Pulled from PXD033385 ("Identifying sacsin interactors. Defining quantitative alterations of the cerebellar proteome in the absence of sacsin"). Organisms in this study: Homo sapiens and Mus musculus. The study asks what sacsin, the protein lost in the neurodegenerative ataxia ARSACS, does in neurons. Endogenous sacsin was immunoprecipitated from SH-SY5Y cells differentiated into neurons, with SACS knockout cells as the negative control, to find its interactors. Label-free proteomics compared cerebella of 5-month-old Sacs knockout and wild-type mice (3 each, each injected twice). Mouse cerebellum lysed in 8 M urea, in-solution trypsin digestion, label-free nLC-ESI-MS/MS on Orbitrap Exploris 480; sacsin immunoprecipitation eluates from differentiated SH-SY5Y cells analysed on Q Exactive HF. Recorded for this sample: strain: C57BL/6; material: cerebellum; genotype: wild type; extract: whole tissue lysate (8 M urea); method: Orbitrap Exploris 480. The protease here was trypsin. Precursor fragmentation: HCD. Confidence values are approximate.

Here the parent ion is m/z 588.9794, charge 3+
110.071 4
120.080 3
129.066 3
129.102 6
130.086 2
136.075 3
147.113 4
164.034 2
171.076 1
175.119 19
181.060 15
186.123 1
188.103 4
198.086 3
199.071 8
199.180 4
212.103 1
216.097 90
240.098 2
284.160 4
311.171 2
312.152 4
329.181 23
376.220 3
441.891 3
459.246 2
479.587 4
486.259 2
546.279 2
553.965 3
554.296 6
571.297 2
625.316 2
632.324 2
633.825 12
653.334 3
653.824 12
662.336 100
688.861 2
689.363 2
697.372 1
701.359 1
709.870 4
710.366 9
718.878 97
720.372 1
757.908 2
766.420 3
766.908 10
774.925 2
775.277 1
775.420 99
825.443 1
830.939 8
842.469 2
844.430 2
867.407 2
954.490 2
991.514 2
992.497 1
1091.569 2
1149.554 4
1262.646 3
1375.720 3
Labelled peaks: 110.07 [imm H] | 120.08 [imm F] | 175.12 [y1+] | 188.10 [a2+] | 198.09 [b2-H2O+] | 199.07 [b2-NH3+] | 216.10 [b2+] | 311.17 [b3-H2O+] | 312.15 [b3-NH3+] | 329.18 [b3+] | 459.25 [y3+] | 479.59 [y12+++] | 486.26 [y7++] | 546.28 [y8-NH3++] | 625.32 [y10-NH3++] | 633.83 [y10++] | 653.33 [y11-H2O++] | 653.82 [y11-NH3++] | 662.34 [y11++] | 709.87 [y12-H2O++] | 710.37 [y12-NH3++] | 718.88 [y12++] | 766.42 [y13-H2O++] | 766.91 [y13-NH3++] | 775.42 [y13++] | 825.44 [y6-NH3+] | 830.94 [y14-NH3++] | 842.47 [y6+] | 954.49 [y7-NH3+]
Plausible peptides: {"SQLLGSAHEVQRFHR": "confident, 99%"}
Molecular formula: C76H121N27O22
Calculated monoisotopic mass: 1763.9179 Da
Mass error: -0.9 ppm
Backbone bonds with an ion: 8 of 14
Precursor neutral mass: 1763.916 Da
Order taken from the database: S1-Q2, S6-H8, V10-R12, F13-H14